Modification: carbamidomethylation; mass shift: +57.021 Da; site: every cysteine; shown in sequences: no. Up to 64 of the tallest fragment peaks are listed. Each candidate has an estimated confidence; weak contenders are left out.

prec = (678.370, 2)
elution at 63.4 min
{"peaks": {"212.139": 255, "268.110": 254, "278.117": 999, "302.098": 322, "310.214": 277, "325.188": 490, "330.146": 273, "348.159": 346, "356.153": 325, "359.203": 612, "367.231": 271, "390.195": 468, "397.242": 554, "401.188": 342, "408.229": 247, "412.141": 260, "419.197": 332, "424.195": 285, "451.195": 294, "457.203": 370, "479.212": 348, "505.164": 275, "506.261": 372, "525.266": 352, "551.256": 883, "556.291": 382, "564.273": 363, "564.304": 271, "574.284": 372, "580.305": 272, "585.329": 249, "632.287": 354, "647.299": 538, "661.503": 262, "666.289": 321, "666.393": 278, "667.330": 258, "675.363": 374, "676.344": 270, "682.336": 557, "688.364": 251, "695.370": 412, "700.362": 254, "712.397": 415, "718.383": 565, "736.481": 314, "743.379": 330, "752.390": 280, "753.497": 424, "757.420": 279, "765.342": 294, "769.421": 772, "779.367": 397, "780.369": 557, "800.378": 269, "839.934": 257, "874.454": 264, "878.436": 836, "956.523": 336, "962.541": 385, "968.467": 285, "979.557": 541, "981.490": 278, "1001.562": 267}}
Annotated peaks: y2 = 278.117, b8-NH3 = 695.370, b8 = 712.397, b9-NH3 = 752.390, y7 = 757.420, b9 = 769.421, b11 = 979.557
Top hit: VASGLGNLGPLVVC, leaning

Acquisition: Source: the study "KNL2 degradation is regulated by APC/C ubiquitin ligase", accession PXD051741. This one is from Arabidopsis thaliana. Peptides were generated by digestion with trypsin. Measured on maXis.